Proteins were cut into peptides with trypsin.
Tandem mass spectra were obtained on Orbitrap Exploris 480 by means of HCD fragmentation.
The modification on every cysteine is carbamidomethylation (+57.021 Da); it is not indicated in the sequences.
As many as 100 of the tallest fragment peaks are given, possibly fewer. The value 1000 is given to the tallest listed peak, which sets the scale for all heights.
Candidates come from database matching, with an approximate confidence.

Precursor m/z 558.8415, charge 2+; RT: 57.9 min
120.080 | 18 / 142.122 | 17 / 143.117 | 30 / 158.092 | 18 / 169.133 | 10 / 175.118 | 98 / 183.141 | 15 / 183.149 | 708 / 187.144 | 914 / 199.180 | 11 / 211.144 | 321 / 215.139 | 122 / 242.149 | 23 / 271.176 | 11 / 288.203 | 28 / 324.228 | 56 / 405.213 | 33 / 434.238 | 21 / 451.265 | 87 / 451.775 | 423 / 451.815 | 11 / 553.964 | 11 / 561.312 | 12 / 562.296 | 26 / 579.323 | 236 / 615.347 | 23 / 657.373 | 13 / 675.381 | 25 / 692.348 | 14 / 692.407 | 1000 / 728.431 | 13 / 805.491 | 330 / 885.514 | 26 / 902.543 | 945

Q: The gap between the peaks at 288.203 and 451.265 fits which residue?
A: The gap equals 163.062 and corresponds to tyrosine (Y), which has a residue mass of 163.063.

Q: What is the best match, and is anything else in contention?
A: TLPILQYIR (confidence 99%)

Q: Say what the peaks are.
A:
y1	175.118
y2	288.203
y3	451.265
y4	579.323
y5	692.407
y6	805.491
y7	902.543
y7(2+)	451.775
b2	215.139
y1-17	158.092
y2-17	271.176
y3-17	434.238
y4-18	561.312
y4-17	562.296
y5-17	675.381
y7-17	885.514
a2	187.144
int. LP-28	183.149
int. LP	211.144
int. LQ	242.149
int. LPI	324.228
int. LQY	405.213
int. PILQY	615.347
int. PILQYI	728.431

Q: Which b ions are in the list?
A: b2.

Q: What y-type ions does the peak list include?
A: y1, y2, y3, y4, y5, y6 and y7.

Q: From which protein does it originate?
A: Cruciferin CRU1 (CRU1, P33525, Brassica napus), residues 357 to 365 (shared; other genes: 6).

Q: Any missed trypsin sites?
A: No.